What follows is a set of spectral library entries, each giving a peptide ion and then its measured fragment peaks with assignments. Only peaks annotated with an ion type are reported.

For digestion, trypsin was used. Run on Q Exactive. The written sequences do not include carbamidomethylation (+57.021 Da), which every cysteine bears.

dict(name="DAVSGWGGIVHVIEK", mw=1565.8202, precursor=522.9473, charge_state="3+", moz=[159.092,187.071,159.076,951.561,147.113,258.145,724.435,129.102,130.086,143.118,244.108,110.072,389.239,216.113,625.366,286.140,894.540,388.162,237.134,159.113,488.309,336.203,145.061,276.155,187.108,228.134,171.113,301.129,350.219], relInt=[999,704,677,295,208,184,181,170,146,138,137,128,128,128,124,102,96,84,82,80,42,40,36,35,28,28,27,26,25], annotation=["imm W","b2","a2","y9","y1","a3","y6","y1-H2O","y1-NH3","internal AV-CO","internal GW","imm H","y3","internal GW-CO","y5","b3","y8","internal SGWG","internal VH","internal VS-CO","y4","internal VHV","internal SG","y2","internal VS","internal GGI","internal AV","internal GWG","internal IVH"])
Probability correct: 0.99

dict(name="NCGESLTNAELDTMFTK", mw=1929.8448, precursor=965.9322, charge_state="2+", moz=[275.081,1270.600,395.229,627.317,984.470,248.161,855.428,1169.550,1470.710,332.102,1055.504,247.086,147.113,742.345,1656.778,531.151,461.145,258.055,347.102,315.076,526.271,133.043,201.124,218.060,530.168,433.150,315.131,661.260,230.150], relInt=[999,670,396,392,385,377,343,330,322,297,264,243,227,118,115,106,103,100,96,88,83,76,74,74,71,65,65,62,60], annotation=["b2","y11","y3","y5","y8","y2","y7","y10","y13","b3","y9","a2","y1","y6","y15","b5-NH3","b4","b2-NH3","internal CGE","b3-NH3","y4","imm C(cam)","internal SL","internal CG","b5-H2O","a4","internal NAE","b6","y2-H2O"])
Probability correct: 0.99

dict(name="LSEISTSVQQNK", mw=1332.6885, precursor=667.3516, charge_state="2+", moz=[891.455,312.156,129.103,183.113,330.166,102.056,201.123,173.129,804.422,147.113,372.188,703.374,1004.537,261.156,130.087,499.263,389.215,101.072,1220.610,517.273,616.343], relInt=[999,961,601,600,556,530,439,367,315,275,264,249,231,202,130,102,97,92,77,73,70], annotation=["y8","b3-H2O","y1-H2O","b2-H2O","b3","imm E","b2","a2","y7","y1","y3-NH3","y6","y9","y2","y1-NH3","y4-H2O","y3","imm Q","y11","y4","y5"])
Probability correct: 0.99

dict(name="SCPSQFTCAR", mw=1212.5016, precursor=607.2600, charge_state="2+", moz=[966.447,248.070,869.392,654.302,101.072,84.045,782.361,120.081,220.076,507.235,133.043,406.187,175.120], relInt=[999,269,254,239,226,206,186,104,90,82,57,54,51], annotation=["y8","b2","y7","y5","imm Q","imm Q-NH3","y6","imm F","a2","y4","imm C(cam)","y3","y1"])
Probability correct: 0.99